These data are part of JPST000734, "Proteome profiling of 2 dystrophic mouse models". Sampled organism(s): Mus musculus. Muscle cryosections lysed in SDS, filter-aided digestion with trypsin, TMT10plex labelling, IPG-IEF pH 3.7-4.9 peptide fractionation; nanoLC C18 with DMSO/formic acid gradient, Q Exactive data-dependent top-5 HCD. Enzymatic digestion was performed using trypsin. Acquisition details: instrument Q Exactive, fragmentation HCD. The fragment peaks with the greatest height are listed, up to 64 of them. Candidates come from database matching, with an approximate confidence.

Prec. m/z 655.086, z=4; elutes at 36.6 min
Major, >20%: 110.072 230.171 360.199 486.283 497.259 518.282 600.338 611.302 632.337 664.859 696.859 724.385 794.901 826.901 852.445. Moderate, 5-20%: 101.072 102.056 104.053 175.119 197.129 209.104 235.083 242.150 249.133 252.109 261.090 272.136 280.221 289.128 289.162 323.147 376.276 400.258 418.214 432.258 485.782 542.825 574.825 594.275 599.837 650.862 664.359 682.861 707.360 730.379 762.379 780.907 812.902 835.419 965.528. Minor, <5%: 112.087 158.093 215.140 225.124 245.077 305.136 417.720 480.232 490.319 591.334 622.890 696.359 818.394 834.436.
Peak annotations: y1+ at 175.12; y2+ at 289.16; y3+ at 360.20; y4+ at 497.26; y4++ at 249.13; y5+ at 611.30; y6+ at 724.39; y7+ at 852.45; y8+ at 965.53; b3++ at 432.26; b5++ at 518.28; b6++ at 574.83; b7++ at 632.34; b8++ at 696.86; b9++ at 762.38; b10++ at 826.90; y1-NH3+ at 158.09; y2-NH3+ at 272.14; y4-NH3+ at 480.23; y5-NH3+ at 594.28; y6-NH3+ at 707.36; y7-NH3+ at 835.42; y7-NH3++ at 418.21; b10-NH3++ at 818.39; internal HA at 209.10; internal IQ at 242.15; internal N[Deamidated]E at 245.08; internal NH at 252.11; internal EM at 261.09; internal NHA at 323.15; immonium Q at 101.07; immonium E at 102.06; immonium M at 104.05; immonium H at 110.07; immonium R-NH3 at 112.09; intact tag at 230.17
Proposed sequence: [TMT6plex]-K[TMT6plex]M[Oxidation]EGDLN[Deamidated]EMEIQLNHANR - 0.99
PTMs: a TMT 6/10/11-plex tag on the N-terminus, a TMT 6/10/11-plex tag on K1, oxidation on M2 and deamidation on N7 | Chemical formula: C103[13C]8H183N29[15N]2O37S2 | Theoretical neutral mass: 2616.3042 Da | Backbone bonds with an ion: 14 of 17 | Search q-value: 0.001